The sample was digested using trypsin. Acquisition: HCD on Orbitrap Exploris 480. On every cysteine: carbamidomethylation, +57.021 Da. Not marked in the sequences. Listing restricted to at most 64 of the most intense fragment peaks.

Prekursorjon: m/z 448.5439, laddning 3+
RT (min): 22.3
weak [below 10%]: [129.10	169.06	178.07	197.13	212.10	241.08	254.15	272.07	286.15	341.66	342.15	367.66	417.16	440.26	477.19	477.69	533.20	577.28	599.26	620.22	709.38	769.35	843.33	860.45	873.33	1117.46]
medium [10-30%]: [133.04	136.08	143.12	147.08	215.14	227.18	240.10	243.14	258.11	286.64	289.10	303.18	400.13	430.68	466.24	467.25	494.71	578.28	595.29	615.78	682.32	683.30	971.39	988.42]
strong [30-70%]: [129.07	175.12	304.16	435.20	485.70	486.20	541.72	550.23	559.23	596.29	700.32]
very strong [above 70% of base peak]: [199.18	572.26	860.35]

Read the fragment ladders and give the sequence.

The precursor at m/z 448.5439 with charge 3+ has a neutral mass of 1342.610 Da.

y series, read from the C-terminus, starting from water plus a proton (19.018):
y1 175.12: +156.10 = R
y2 304.16: +129.04 = E
y3 435.20: +131.04 = M
y4 572.26: +137.06 = H
y5 700.32: +128.06 = Q
y6 860.35: +160.03 = C(+57.02)
y7 988.42: +128.07 = Q
y8 1117.46: +129.04 = E
What remains between the final y ion and the whole peptide (MH+)? 226.16 = maybe L/I + L/I

Reading, N- to C-terminus: <226.16>EQCQHMER (unresolved stretches are given as masses).

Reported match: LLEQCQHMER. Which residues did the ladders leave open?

226.16 = LL (calculated 226.168)
Total: 1342.612 Da calculated, 1342.610 Da from the precursor.

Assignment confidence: 0.99
Explained peaks: y1 +R = 175.12 | y2 +E = 304.16 | y3 +M = 435.20 | y4 +H = 572.26 | y4++ = 286.64 | y5 +Q = 700.32 | y6 +C = 860.35 | y6++ = 430.68 | y7 +Q = 988.42 | y7++ = 494.71 | y8 +E = 1117.46 | y8++ = 559.23 | y9++ +L = 615.78 | b2 +LL = 227.18 | y2-H2O = 286.15 | y5-H2O = 682.32 | y5-NH3 = 683.30 | y5-H2O++ = 341.66 | y5-NH3++ = 342.15 | y6-NH3 = 843.33 | y7-NH3 = 971.39 | y7-H2O++ = 485.70 | y7-NH3++ = 486.20 | y8-H2O++ = 550.23 | a2 = 199.18 | LE-CO internal = 215.14 | EQ-H2O internal = 240.10 | LE internal = 243.14 | EQ internal = 258.11 | QC internal = 289.10 | QCQ internal = 417.16 | imm. C(cam) = 133.04